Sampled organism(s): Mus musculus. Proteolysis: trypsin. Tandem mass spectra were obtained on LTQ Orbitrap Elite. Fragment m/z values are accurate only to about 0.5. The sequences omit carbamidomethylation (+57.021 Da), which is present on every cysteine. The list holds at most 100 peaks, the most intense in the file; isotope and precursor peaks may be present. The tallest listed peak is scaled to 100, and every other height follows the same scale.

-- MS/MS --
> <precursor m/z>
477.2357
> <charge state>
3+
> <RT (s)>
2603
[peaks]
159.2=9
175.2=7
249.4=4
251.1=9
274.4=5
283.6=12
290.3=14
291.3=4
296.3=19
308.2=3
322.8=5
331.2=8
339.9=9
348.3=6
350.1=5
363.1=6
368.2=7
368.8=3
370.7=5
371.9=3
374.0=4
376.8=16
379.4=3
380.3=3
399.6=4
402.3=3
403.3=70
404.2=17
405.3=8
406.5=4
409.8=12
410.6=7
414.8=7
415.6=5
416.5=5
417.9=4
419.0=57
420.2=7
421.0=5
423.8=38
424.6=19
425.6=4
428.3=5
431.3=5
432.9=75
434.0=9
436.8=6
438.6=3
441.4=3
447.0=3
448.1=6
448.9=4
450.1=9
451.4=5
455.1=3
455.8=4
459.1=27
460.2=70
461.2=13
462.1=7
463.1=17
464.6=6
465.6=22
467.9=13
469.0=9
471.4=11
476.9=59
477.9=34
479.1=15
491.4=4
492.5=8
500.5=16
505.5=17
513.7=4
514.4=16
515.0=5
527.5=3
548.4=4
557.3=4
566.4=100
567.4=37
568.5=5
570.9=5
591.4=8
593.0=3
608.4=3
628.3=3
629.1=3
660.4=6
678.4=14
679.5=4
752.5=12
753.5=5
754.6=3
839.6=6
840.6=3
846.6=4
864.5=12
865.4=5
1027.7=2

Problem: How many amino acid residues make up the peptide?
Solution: 11 residues long.

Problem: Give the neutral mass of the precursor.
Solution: 1428.685 Da, where the mass equals 3 times (m/z − 1.00728).

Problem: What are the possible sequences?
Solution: {"PIHDQSWYLDR": "very strong"}

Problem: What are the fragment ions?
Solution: y1 at 175.2, y2 at 290.3, y3 at 403.3, y4 at 566.4, y4++ at 283.6, y5 at 752.5, y5++ at 376.8, b3 at 348.3, b5 at 591.4, b5++ at 296.3, b6 at 678.4, b6++ at 339.9, b7 at 864.5, b7++ at 432.9, b8++ at 514.4, b9++ at 570.9, b10++ at 628.3, b7-H2O++ at 423.8, b8-H2O++ at 505.5, p-H2O+++ at 471.4, imm(W) at 159.2, y3 iso1 at 404.2, y4 iso1 at 567.4, b6 iso1 at 679.5, y5 iso1 at 753.5, b7 iso1 at 865.4